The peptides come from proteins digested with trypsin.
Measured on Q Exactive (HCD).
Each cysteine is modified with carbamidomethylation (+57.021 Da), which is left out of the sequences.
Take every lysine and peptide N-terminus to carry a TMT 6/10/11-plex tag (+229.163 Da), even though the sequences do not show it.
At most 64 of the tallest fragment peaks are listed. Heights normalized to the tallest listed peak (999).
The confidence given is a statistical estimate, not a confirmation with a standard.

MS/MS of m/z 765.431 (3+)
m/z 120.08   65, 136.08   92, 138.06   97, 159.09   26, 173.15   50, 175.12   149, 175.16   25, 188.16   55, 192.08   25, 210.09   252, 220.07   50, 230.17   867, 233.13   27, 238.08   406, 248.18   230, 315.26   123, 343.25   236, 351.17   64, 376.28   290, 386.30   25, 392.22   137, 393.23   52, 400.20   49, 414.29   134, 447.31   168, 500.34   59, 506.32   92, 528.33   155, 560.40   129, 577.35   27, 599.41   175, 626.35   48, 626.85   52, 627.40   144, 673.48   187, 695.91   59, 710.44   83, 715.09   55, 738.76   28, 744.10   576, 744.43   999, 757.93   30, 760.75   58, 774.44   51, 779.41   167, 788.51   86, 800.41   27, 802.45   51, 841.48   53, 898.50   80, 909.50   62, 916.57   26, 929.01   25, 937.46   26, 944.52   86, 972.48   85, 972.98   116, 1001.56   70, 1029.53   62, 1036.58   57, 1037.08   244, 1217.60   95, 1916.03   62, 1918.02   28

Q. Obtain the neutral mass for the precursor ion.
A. A neutral mass of 2293.271 Da follows from (m/z − 1.00728) × 3.

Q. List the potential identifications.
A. LANVM(+15.99)MGPYRQDLLAK - highly likely, 95%

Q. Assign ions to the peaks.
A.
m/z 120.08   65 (none), 136.08   92 (Imm-Y), 138.06   97 (none), 159.09   26 (none), 173.15   50 (none), 175.12   149 (none), 175.16   25 (none), 188.16   55 (none), 192.08   25 (none), 210.09   252 (none), 220.07   50 (none), 230.17   867 (tag ion), 233.13   27 (none), 238.08   406 (none), 248.18   230 (none), 315.26   123 (a1), 343.25   236 (b1), 351.17   64 (none), 376.28   290 (y1), 386.30   25 (a2), 392.22   137 (none), 393.23   52 (none), 400.20   49 (none), 414.29   134 (b2), 447.31   168 (y2), 500.34   59 (a3), 506.32   92 (none), 528.33   155 (b3), 560.40   129 (y3), 577.35   27 (none), 599.41   175 (a4), 626.35   48 (none), 626.85   52 (none), 627.40   144 (b4), 673.48   187 (y4), 695.91   59 (none), 710.44   83 (b5-CH4SO), 715.09   55 (none), 738.76   28 (none), 744.10   576 (p-CH4SO^3), 744.43   999 (p-CH4SO^3 M+1), 757.93   30 (none), 760.75   58 (none), 774.44   51 (b5), 779.41   167 (none), 788.51   86 (y5), 800.41   27 (none), 802.45   51 (none), 841.48   53 (b6-CH4SO), 898.50   80 (b7-CH4SO), 909.50   62 (none), 916.57   26 (y6), 929.01   25 (none), 937.46   26 (none), 944.52   86 (none), 972.48   85 (none), 972.98   116 (none), 1001.56   70 (none), 1029.53   62 (none), 1036.58   57 (none), 1037.08   244 (none), 1217.60   95 (none), 1916.03   62 (none), 1918.02   28 (none)